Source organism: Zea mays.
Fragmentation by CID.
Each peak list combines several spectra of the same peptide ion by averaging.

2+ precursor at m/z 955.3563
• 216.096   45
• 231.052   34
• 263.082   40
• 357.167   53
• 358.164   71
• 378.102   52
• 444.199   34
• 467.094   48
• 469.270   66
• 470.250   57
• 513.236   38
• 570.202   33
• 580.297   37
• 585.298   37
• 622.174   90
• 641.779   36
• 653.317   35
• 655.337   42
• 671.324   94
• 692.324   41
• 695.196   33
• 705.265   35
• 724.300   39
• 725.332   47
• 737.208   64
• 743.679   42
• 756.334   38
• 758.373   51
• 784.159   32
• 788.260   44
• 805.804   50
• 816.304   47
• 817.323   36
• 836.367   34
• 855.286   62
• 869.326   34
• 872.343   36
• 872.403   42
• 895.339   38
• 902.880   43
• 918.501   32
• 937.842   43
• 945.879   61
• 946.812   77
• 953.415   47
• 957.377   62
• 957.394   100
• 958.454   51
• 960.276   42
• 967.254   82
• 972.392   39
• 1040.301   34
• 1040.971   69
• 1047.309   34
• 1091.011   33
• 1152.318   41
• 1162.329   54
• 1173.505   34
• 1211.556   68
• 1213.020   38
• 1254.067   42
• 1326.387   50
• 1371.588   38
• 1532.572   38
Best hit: LN[+0.9840]QLNSSGGADDDDEDDE (75%); alternatively LNQ[+0.9840]LNSSGGADDDDEDDE (20%)
Positional isomers that this scan does not fully resolve.
Matched peaks (first sequence):
* 263.082 = y2
* 357.167 = b3
* 378.102 = y3
* 470.250 = b4
* 622.174 = y5
* 653.317 = b6-H2O
* 671.324 = b6
* 737.208 = y6
* 758.373 = b7
* 872.403 = b9
* 946.812 = prec-NH3++
* 967.254 = y8
* 1152.318 = y11
* 1173.505 = b12
* 1326.387 = y13
* 1532.572 = b15